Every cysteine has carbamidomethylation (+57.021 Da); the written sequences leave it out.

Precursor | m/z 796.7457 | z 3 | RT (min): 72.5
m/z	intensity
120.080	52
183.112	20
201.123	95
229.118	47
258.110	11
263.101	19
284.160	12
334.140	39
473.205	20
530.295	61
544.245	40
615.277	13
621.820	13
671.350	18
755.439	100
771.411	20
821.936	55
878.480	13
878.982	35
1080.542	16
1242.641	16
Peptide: EVFDAAITSIVCNNVPKPASAGK (probable)
PTMs: only the fixed ones; Elemental formula: C104H170N28O34S; Calculated monoisotopic mass: 2387.2155 Da; Mass error: -0.1 ppm; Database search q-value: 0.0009; Observed mass: 2387.215 Da; Order taken from the database: E1-V2, F3-A6, S9-I10, C12-V15, P16-K17, P18-K23
Fragment ions:
755.439: y8+
201.123: a2+
530.295: y6+
821.936: y16++
120.080: imm F
229.118: b2+
544.245: b5-H2O+
334.140: int FDA
771.411: y15++
473.205: b4-H2O+
263.101: int FD
671.350: y13++
1080.542: y21++
1242.641: y12+
615.277: b6-H2O+
621.820: y12++
878.480: y17++
258.110: int DAA

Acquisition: Recorded for this sample: organism: Medusavirus; material: purified virus particles; extract: whole virion proteins, tryptic digest; genome: AP018495. Peptides were generated by digestion with trypsin. What were the spectra measured on? Q Exactive Plus.